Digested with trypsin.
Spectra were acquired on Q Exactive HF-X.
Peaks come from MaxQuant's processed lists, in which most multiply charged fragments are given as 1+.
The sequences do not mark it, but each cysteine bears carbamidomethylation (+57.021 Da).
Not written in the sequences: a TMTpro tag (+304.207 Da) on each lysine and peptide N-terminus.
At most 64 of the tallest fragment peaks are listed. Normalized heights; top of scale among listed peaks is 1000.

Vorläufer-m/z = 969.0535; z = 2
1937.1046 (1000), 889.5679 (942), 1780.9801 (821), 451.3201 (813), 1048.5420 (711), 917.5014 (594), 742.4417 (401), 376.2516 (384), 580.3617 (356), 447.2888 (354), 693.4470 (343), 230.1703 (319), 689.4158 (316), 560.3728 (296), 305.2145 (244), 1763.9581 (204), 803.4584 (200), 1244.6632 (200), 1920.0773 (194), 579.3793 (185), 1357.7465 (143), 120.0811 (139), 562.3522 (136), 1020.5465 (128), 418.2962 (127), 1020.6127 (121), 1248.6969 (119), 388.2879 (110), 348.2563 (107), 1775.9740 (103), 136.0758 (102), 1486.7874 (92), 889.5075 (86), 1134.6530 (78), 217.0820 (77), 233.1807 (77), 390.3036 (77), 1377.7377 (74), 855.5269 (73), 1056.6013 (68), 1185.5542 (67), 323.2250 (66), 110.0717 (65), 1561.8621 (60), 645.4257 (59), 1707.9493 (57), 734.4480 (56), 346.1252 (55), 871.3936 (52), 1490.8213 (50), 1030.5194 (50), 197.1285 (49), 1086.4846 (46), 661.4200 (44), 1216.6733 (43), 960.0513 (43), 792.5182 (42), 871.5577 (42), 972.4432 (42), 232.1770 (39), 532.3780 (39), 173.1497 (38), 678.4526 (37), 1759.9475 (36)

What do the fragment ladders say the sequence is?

The precursor ion at m/z 969.0535 carries charge 2+, so its neutral mass is 1936.092 Da.

Stepping through the y ions from the C-terminus, beginning from water plus a proton (19.018):
y1 451.3201: +432.3023 = K(+304.21)
y2 580.3617: +129.0416 = E
y3 693.4470: +113.0853 = L/I
y4 792.5182: +99.0712 = V
y5 889.5679: +97.0497 = P
y6 1020.6127: +131.0448 = M
y7 1134.6530: +114.0403 = N
y8 1248.6969: +114.0439 = N
y9 1377.7377: +129.0408 = E
y10 1490.8213: +113.0836 = L/I
y11 1561.8621: +71.0408 = A
From the final y ion to the whole peptide (MH+): 375.24 = A with the terminal +304.21

b series, read from the N-terminus, starting from a proton (1.007):
b1 376.2516: +375.2443 = A with the terminal +304.21
b2 447.2888: +71.0372 = A
b3 560.3728: +113.0840 = L/I
b4 689.4158: +129.0430 = E
b5 803.4584: +114.0426 = N
b6 917.5014: +114.0430 = N
b7 1048.5420: +131.0406 = M
b9 1244.6632: +196.1212 = a gap that may be P + V (this step gives no order)
b10 1357.7465: +113.0833 = L/I
b11 1486.7874: +129.0409 = E
The whole peptide (MH+ - H2O) lies 432.30 above the last b ion, matching K(+304.21)

AALENNMPVIEK, calculated mass 1936.095 Da, is the peptide that was matched. These steps cannot tell L from I.

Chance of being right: 99%
Fragment annotation: 451.3201 -> y1, 580.3617 -> y2, 693.4470 -> y3, 792.5182 -> y4, 889.5679 -> y5, 1020.6127 -> y6, 1134.6530 -> y7, 1248.6969 -> y8, 1377.7377 -> y9, 1490.8213 -> y10, 1561.8621 -> y11, 376.2516 -> b1, 447.2888 -> b2, 560.3728 -> b3, 689.4158 -> b4, 803.4584 -> b5, 917.5014 -> b6, 1048.5420 -> b7, 1244.6632 -> b9, 1357.7465 -> b10, 1486.7874 -> b11, 562.3522 -> y2-H2O, 871.5577 -> y5-H2O, 348.2563 -> a1, 532.3780 -> a3, 661.4200 -> a4, 889.5075 -> a6, 1020.5465 -> a7, 1216.6733 -> a9, 960.0513 -> precursor-H2O^2, 1937.1046 -> precursor, 197.1285 -> internal PV, 305.2145 -> tag ion